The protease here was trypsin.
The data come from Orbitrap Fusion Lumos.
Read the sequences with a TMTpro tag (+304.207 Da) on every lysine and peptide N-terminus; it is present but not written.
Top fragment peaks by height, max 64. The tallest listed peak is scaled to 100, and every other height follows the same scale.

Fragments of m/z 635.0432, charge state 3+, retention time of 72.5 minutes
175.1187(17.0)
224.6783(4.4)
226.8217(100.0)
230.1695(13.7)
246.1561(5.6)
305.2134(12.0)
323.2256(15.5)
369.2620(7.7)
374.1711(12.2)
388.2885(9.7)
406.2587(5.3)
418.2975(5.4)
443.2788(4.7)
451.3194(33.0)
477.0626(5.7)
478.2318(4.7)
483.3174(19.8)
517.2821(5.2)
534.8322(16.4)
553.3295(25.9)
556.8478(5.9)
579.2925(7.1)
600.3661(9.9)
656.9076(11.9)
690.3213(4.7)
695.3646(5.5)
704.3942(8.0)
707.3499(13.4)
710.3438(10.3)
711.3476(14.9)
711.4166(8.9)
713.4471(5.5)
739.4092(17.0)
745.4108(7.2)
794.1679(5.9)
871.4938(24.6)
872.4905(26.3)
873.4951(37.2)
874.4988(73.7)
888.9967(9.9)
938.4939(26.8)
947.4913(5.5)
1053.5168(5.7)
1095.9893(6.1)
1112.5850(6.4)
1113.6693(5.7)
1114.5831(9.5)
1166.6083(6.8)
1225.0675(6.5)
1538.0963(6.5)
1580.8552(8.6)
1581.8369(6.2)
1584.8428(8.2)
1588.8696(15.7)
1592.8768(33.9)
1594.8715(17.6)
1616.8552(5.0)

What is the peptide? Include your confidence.
KIDFSLISSER
Assignment confidence: 99%

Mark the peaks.
175.1187 is y1, 305.2134 is tag ion, 369.2620 is b1^2, 374.1711 is y3-17, 478.2318 is y4, 483.3174 is b3^2, 556.8478 is b4^2, 600.3661 is b5^2, 656.9076 is b6^2, 704.3942 is y6, 713.4471 is b7^2, 938.4939 is y8, 1053.5168 is y9, 1166.6083 is y10